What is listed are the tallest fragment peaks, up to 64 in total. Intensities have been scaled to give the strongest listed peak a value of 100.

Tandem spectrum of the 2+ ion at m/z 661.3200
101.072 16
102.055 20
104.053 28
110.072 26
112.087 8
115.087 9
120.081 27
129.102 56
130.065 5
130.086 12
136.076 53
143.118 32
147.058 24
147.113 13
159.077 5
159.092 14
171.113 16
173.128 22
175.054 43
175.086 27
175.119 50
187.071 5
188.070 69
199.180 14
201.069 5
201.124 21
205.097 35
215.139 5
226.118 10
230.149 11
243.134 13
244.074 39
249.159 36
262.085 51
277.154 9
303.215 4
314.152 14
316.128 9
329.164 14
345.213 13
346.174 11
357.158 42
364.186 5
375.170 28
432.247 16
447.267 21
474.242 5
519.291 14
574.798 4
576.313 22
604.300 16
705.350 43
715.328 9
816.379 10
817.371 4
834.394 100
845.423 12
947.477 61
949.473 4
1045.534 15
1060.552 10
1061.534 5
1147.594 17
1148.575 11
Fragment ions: 175.119: y1 +R; 303.215: y2 +K; 447.267: y4 +GS; 576.313: y5 +E; 705.350: y6 +E; 834.394: y7 +E; 947.477: y8 +I; 474.242: y8++; 1147.594: y10 +SL; 175.054: b1 +[Carbamyl]-M; 262.085: b2 +S; 375.170: b3 +L; 816.379: y7-H2O; 817.371: y7-NH3; 244.074: b2-H2O; 357.158: b3-H2O; 147.058: a1; 159.077: internal-EG-CO; 173.128: internal-SL-CO; 187.071: internal-EG; 201.124: internal-SL; 215.139: internal-IE-CO; 243.134: internal-IE; 102.055: imm(E); 104.053: imm(M); 112.087: imm(R-NH3)
Peptide: [Carbamyl]-MSLIEEEGSKR
Confidence in the match: 0.90
PTMs: carbamylation on the N-terminus
Molecular formula: C53H92N16O21S
Explained intensity: 51%
Precursor neutral mass: 1320.625 Da

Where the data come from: The biological source of the sample is Homo sapiens. The sample: material: lung tissue; clinical group: lung squamous cell carcinoma tumor; method: label-free LC-MS/MS, Q Exactive, basic reversed-phase fractionation; fraction: bRPLC fraction 02. Protein cleavage by trypsin. Fragmentation: HCD.